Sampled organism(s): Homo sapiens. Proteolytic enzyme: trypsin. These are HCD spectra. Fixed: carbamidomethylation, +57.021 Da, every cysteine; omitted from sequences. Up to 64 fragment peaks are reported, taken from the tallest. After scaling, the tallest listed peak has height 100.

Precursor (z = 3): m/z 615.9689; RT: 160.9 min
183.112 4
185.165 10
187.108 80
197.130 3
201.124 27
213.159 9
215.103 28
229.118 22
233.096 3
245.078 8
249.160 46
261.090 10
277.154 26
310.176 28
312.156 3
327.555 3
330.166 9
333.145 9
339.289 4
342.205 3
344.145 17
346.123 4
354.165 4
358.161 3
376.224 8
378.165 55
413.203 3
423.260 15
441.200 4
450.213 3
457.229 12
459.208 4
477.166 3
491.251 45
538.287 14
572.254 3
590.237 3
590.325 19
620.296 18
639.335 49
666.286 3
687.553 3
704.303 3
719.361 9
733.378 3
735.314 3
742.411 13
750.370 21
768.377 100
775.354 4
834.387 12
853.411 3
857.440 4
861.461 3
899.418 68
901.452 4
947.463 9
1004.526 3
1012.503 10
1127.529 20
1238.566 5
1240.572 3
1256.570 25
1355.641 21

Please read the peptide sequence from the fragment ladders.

Given a precursor m/z of 615.9689 and a charge of 3+, the neutral mass equals 1844.885 Da.

Reading the y ions from the C-terminus, with water plus a proton (19.018) as the start:
y2 310.176: +291.158 = a gap that could be K + Y
y3 423.260: +113.084 = L/I
y4 538.287: +115.027 = D
y5 639.335: +101.048 = T
y6 768.377: +129.042 = E
y7 899.418: +131.041 = M
y8 1012.503: +113.085 = L/I
y9 1127.529: +115.026 = D
y10 1256.570: +129.041 = a mass that would fit E
y11 1355.641: +99.071 = V
From the last y ion to the whole peptide (MH+): 490.25 = residues left unassigned

b series, N-terminal end first, starting from the mass of a proton (1.007):
b2 215.103: +214.096 = a gap that could be D + V
b3 378.165: +163.062 = Y
b4 491.251: +113.086 = L/I
b6 719.361: +228.110 = a gap that could be D + L/I, or E + V, or M + P
b7 834.387: +115.026 = D

These singly charged ions give only part of the sequence: <214.096>YLV<129.041>DLMETDL<291.158>. Mass does not tell L from I, so L stands for either.

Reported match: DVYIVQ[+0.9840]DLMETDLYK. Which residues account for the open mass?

214.096: DV, 214.095 by calculation
129.041: Q[+0.9840], 129.043 by calculation
291.158: YK, 291.158 by calculation
Total: 1844.875 Da calculated, 1844.885 Da from the precursor.

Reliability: 0.99
Fragment assignments: y2 = 310.176, y3 = 423.260, y4 = 538.287, y5 = 639.335, y6 = 768.377, y7 = 899.418, y7++ = 450.213, y8 = 1012.503, y9 = 1127.529, y10 = 1256.570, y11 = 1355.641, b2 = 215.103, b3 = 378.165, b4 = 491.251, b6 = 719.361, b7 = 834.387, y6-H2O = 750.370, y10-H2O = 1238.566, a2 = 187.108, internal IV-CO = 185.165, internal VQ[+0.9840]-CO = 201.124, internal IV = 213.159, internal VQ[+0.9840] = 229.118, internal ME-CO = 233.096, internal Q[+0.9840]D = 245.078, internal YI-CO = 249.160, internal ME = 261.090, internal YI = 277.154, internal TDL-H2O = 312.156, internal TDL = 330.166, internal IVQ[+0.9840] = 342.205, internal VQ[+0.9840]D = 344.145, internal ETD = 346.123, internal Q[+0.9840]DL = 358.161, internal VYI = 376.224, internal IVQ[+0.9840]D = 457.229, internal ETDL = 459.208, internal METD = 477.166